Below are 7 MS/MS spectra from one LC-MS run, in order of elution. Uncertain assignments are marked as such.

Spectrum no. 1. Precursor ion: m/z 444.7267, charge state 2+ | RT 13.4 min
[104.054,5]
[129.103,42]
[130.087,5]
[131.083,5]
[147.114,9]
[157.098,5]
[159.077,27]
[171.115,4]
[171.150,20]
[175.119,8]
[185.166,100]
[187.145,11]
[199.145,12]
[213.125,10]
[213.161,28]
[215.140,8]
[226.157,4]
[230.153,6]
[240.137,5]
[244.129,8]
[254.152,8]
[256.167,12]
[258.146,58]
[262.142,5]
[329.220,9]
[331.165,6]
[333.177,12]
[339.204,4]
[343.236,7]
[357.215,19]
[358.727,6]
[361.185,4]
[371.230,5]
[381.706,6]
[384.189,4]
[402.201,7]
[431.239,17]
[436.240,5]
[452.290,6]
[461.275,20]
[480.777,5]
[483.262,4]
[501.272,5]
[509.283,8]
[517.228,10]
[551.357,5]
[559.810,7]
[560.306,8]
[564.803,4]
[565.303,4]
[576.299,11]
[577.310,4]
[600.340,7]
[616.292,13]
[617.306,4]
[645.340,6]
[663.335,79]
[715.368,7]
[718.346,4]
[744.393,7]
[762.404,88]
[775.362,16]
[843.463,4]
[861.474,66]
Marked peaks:
mz,ion
175.119,y1 +R
361.185,y3 +AD
718.346,y6 +EDL
775.362,y7 +G
171.115,b2 +LG
Proposed sequence: LGEDLADR
Estimated probability: 0.90
Mods: none | Cleavages seen: 4 of 7 | Protein: Protein HflK (hflK, A0A4P6HPJ5) | Protein positions: 25-32 | Neutral mass: 887.439 Da
Another precursor seems to contribute: VLTGVVVSDKADK, 3+, precursor 444.26. Ions: y1 147.114, b2 213.161, y2 262.142, y3 333.177, b4 371.230, y4 461.275, y5 576.299, y6 663.335, y7 762.404, y8 861.474

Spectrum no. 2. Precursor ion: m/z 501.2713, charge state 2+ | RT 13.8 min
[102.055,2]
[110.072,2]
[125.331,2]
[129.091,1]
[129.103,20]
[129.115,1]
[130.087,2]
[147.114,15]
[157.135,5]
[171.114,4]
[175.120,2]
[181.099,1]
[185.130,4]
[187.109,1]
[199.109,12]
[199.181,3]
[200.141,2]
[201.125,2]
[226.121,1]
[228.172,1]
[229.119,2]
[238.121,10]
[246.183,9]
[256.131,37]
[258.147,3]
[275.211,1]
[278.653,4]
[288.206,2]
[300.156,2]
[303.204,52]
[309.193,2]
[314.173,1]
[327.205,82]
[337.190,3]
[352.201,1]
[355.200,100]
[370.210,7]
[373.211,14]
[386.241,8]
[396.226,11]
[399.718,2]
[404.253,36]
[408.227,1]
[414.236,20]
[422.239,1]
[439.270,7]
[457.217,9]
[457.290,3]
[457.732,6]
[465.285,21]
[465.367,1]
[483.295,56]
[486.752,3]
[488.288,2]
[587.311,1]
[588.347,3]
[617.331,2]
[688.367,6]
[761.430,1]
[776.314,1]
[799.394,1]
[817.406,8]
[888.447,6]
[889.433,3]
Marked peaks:
mz,ion
175.120,y1 +R
288.206,y2 +L
488.288,y4 +AE
617.331,y5 +E
688.367,y6 +A
817.406,y7 +E
888.447,y8 +A
185.130,b2 +IA
314.173,b3 +E
799.394,y7-H2O
157.135,a2
102.055,imm. E
129.115,imm. R
Proposed sequence: IAEAEAELR
Estimated probability: 0.90
Mods: none | Cleavages seen: 7 of 8 | Protein: Efflux transporter periplasmic adaptor subunit (C3Y92_12565, A0A4P6HLE2) | Protein positions: 126-134 | Neutral mass: 1000.528 Da

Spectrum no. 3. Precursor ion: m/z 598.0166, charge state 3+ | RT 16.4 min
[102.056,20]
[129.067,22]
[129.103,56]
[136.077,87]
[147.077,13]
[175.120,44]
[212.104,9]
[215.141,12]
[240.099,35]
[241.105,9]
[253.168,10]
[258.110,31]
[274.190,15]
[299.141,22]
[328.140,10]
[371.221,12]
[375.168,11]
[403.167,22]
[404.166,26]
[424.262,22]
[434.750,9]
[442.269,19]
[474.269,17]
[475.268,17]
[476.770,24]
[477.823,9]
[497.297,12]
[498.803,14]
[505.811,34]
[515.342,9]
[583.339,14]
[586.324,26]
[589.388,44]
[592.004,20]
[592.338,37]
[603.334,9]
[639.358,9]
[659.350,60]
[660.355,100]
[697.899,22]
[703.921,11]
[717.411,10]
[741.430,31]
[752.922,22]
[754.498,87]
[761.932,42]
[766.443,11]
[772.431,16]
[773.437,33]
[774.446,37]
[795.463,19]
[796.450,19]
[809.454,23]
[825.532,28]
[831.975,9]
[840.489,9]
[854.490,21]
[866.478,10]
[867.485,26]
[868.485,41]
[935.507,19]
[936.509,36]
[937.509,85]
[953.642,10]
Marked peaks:
mz,ion
175.120,y1 +R
515.342,y5
741.430,y7 +PE
371.221,y7^2+
840.489,y8 +V
498.803,y9^2+ +R
697.899,y13^2+
761.932,y15^2+ +GA
796.450,b8
476.770,b9^2+ +R
639.358,b12^2+ +VPE
717.411,b14^2+ +GV
752.922,b15^2+ +A
809.454,b16^2+ +L
253.168,b2-NH3
935.507,b9-NH3
659.350,b13-NH3^2+
592.004,precursor-H2O^3+
592.338,precursor-NH3^3+
102.056,imm. E
Proposed sequence: LRGAPTAERVPEGVALR
Estimated probability: 0.99
Mods: none | Cleavages seen: 9 of 16 | Protein: Colicin transporter (C3Y92_00180, A0A4V0YQB7) | Protein positions: 348-364 | Neutral mass: 1791.028 Da

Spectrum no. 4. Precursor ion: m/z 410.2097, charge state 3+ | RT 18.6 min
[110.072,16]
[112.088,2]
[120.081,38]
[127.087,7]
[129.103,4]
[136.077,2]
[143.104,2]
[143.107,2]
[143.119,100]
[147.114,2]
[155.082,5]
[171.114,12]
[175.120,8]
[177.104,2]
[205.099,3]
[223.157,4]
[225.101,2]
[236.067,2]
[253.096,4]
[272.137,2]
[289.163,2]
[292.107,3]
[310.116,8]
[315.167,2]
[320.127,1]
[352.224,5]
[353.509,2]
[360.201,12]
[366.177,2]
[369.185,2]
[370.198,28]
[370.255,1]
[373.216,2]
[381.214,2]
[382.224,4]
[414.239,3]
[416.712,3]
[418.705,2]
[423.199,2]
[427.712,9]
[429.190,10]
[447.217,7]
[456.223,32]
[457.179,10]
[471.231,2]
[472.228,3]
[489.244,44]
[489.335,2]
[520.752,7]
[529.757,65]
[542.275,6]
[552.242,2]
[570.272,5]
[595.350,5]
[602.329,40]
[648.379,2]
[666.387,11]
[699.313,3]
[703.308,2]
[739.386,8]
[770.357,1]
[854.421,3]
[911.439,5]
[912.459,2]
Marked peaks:
mz,ion
175.120,y1 +R
289.163,y2 +N
360.201,y3 +A
489.244,y4 +E
602.329,y5 +I
739.386,y6 +H
370.198,y6^2+
854.421,y7 +D
427.712,y7^2+
911.439,y8 +G
456.223,y8^2+
529.757,y9^2+ +F
353.509,y9^3+
171.114,b2 +GI
272.137,y2-NH3
471.231,y4-H2O
418.705,y7-H2O^2+
447.217,y8-H2O^2+
520.752,y9-H2O^2+
143.119,a2
177.104,int. FG-CO
205.099,int. FG
225.101,int. DH-CO
253.096,int. DH
310.116,int. GDH
320.127,int. FGD
366.177,int. DHI
423.199,int. GDHI
110.072,imm. H
112.088,imm. R-NH3
120.081,imm. F
Proposed sequence: GIFGDHIEANR
Estimated probability: 0.99
Mods: none | Cleavages seen: 9 of 10 | Protein: Glucose-6-phosphate 1-dehydrogenase (zwf, A0A4P6HU13) | Protein positions: 394-404 | Neutral mass: 1227.607 Da

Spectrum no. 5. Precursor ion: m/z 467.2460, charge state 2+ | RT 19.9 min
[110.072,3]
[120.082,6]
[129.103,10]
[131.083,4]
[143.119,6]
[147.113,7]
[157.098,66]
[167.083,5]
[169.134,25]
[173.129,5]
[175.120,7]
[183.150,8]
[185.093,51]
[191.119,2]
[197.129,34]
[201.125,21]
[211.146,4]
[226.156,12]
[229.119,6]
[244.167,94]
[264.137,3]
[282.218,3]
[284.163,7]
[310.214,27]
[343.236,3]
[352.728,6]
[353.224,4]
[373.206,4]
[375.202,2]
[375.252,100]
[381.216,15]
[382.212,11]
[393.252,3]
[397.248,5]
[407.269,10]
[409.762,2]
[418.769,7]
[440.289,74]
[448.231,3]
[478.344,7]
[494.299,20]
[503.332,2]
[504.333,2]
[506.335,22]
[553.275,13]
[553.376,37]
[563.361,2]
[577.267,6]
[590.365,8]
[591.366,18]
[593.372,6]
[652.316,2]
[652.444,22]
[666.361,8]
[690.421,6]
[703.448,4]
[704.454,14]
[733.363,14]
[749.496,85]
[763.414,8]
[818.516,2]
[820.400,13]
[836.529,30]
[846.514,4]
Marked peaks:
mz,ion
175.120,y1 +R
448.231,y3 +SW
577.267,y4 +E
733.363,y6 +GV
820.400,y7 +S
201.125,b2 +LS
173.129,a2
Proposed sequence: LSGVESWR
Estimated probability: 0.90
Mods: none | Cleavages seen: 5 of 7 | Protein: Xylose isomerase (C3Y92_13050, A0A4V0YR03) | Protein positions: 286-293 | Neutral mass: 932.477 Da
Another precursor seems to contribute: PSPVIPVPK, 2+, precursor 467.29. Ions: y1 147.113, b2 185.093, y2 244.167, y3 343.236, b4 381.216, y4 440.289, b5 494.299, y5 553.376, y6 652.444, b7 690.421, y7 749.496, y8 836.529

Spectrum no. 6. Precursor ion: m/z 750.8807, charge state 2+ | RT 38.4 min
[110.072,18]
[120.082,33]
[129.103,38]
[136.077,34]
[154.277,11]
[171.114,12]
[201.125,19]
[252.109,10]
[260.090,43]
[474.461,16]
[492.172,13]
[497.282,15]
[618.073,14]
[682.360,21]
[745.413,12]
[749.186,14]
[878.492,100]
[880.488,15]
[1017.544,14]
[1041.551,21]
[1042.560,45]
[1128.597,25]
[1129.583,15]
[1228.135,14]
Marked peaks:
mz,ion
682.360,y5
878.492,y7 +PV
1041.551,y8 +Y
1128.597,y9 +S
260.090,b3 +SGD
201.125,int. LS
120.082,imm. F
136.077,imm. Y
Proposed sequence: SGDLSYPVFNFVR
Estimated probability: 0.90
Mods: none | Cleavages seen: 5 of 12 | Protein: Heterodisulfide reductase subunit A (C3Y92_17695, A0A4P6HU23) | Protein positions: 543-555 | Neutral mass: 1499.747 Da

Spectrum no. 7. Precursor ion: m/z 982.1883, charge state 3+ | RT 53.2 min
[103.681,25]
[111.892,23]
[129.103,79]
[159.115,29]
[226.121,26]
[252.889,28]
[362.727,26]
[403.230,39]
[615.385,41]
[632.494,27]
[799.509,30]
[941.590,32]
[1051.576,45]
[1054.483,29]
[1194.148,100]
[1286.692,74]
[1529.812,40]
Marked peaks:
mz,ion
403.230,y3 +EVR
615.385,y5 +LV
799.509,y7 +AI
941.590,y9 +AA
1286.692,y12 +SEE
159.115,a2
Proposed sequence: SVEDKPGMPAYLKELSEEAAAILVEVR
Estimated probability: 0.60
Neutral mass: 2943.543 Da

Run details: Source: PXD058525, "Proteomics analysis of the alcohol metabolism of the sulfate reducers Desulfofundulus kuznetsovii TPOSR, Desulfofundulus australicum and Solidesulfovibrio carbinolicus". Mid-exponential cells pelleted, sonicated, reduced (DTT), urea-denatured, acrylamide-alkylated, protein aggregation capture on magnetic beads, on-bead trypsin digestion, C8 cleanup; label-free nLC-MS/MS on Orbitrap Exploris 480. Proteolysis was carried out with trypsin. The instrument in this experiment was Orbitrap Exploris 480; ions were fragmented by HCD.